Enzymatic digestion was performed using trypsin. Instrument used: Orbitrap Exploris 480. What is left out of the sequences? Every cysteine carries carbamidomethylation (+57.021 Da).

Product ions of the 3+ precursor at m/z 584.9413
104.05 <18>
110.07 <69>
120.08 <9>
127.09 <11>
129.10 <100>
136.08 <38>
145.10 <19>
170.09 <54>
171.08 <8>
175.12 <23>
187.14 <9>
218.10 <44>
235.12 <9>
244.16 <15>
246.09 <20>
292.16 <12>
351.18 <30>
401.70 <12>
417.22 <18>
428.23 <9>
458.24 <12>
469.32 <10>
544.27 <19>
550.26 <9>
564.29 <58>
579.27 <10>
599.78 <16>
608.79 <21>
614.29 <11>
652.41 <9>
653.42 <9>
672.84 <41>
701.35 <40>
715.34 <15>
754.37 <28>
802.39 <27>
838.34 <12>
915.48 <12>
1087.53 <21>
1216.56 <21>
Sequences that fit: {"NMYKEGDLTHFNQR": "99%"}
Mass error: -1.6 ppm | Explained intensity: 68% | Cleavages seen: 10 of 13 | Neutral mass: 1751.802 Da | Order not shown by the fragments: N1-M2, G6-D7, N12-Q13
Assignments: 175.12 [y1 +R]; 417.22 [y3 +NQ]; 564.29 [y4 +F]; 701.35 [y5 +H]; 351.18 [y5(2+)]; 802.39 [y6 +T]; 401.70 [y6(2+)]; 915.48 [y7 +L]; 458.24 [y7(2+)]; 1087.53 [y9 +GD]; 544.27 [y9(2+)]; 1216.56 [y10 +E]; 608.79 [y10(2+)]; 672.84 [y11(2+) +K]; 754.37 [y12(2+) +Y]; 246.09 [b2 +NM]; 838.34 [b7]; 599.78 [y10-H2O(2+)]; 218.10 [a2]; 579.27 [parent-NH3(3+)]; 292.16 [int. YK]; 104.05 [M immonium]; 110.07 [H immonium]; 120.08 [F immonium]; 136.08 [Y immonium]